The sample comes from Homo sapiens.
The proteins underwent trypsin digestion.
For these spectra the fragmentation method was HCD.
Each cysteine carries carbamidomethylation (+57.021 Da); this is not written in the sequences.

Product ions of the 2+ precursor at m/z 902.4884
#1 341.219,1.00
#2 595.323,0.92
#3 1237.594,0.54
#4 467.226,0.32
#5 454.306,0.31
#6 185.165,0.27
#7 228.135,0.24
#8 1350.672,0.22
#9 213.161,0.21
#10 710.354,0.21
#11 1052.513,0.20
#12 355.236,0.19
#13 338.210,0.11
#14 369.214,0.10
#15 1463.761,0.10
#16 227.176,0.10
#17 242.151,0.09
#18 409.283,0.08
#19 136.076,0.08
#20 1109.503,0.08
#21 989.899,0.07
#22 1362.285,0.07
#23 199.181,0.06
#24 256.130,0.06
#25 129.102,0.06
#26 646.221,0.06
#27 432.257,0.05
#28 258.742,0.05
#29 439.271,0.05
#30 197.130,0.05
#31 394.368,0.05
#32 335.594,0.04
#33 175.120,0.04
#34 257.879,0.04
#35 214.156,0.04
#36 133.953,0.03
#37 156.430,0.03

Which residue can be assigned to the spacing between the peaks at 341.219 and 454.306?
With a residue mass of 113.084, leucine or isoleucine (L/I) matches the gap of 113.087.

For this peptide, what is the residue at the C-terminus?
Lysine, symbol K.

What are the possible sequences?
IVQLLGQNEVDYRQ(deam)K, 0.99

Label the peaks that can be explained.
341.219 (b3+) | 595.323 (y4+) | 1237.594 (y10+) | 454.306 (b4+) | 185.165 (a2+) | 228.135 (int(VQ)) | 1350.672 (y11+) | 213.161 (b2+) | 710.354 (y5+) | 1052.513 (y8+) | 355.236 (int(QLL)) | 1463.761 (y12+) | 227.176 (int(LL)) | 242.151 (int(QL)) | 136.076 (Imm-Y) | 199.181 (int(LL-CO)) | 129.102 (y1-H2O+) | 432.257 (y3+) | 214.156 (int(QL-CO))

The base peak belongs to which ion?
Identity of m/z 341.219: b3+ - the first 3 residues (IVQ), charge 1+.

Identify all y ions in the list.
y3, y4, y5, y8, y10, y11 and y12.

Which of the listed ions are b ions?
b2, b3 and b4.